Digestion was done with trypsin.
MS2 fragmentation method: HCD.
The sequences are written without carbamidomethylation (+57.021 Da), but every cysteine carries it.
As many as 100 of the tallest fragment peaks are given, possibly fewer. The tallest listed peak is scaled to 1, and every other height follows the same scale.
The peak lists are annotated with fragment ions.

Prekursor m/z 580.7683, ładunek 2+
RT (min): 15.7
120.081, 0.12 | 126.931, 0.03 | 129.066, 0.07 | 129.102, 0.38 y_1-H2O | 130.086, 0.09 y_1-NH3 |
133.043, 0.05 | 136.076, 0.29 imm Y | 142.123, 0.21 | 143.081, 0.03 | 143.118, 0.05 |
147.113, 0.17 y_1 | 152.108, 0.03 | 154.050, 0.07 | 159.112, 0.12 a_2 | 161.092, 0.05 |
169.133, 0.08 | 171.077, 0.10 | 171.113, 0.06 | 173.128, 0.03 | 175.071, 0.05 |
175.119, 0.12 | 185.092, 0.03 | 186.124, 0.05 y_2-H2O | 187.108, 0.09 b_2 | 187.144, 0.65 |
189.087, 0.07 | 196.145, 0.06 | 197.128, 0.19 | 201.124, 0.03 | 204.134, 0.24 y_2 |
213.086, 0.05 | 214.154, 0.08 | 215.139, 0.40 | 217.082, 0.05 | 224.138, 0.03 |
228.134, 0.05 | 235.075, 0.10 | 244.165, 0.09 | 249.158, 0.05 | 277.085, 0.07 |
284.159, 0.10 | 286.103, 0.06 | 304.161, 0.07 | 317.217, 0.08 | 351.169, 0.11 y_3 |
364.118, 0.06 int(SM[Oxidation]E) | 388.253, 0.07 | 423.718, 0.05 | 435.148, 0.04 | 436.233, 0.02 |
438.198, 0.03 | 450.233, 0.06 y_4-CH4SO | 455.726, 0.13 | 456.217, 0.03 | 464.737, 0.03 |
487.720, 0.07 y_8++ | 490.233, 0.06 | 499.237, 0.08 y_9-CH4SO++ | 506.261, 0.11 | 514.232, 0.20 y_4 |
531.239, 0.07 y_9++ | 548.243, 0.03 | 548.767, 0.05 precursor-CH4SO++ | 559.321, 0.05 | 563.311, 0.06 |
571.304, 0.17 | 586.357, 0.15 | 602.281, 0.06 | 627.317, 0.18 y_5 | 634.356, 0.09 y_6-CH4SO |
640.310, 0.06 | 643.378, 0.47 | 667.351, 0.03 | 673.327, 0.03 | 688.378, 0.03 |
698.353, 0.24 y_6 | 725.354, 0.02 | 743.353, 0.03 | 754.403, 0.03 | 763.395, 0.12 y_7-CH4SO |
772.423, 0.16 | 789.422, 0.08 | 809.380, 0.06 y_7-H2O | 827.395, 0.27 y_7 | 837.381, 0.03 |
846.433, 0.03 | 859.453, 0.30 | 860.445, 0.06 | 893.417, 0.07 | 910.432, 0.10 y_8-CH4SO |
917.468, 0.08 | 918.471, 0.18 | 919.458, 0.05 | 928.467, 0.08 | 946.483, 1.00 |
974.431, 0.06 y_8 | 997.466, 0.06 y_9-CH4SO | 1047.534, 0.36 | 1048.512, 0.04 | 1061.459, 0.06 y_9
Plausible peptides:
- VSM[Oxidation]EALYM[Oxidation]GK, 0.99
Modifications: oxidation on M3 and oxidation on M8
Monoisotopic mass: 1159.5253 Da
Precursor mass error: -2.8 ppm
Cleavages seen: 9 of 9
Observed mass: 1159.522 Da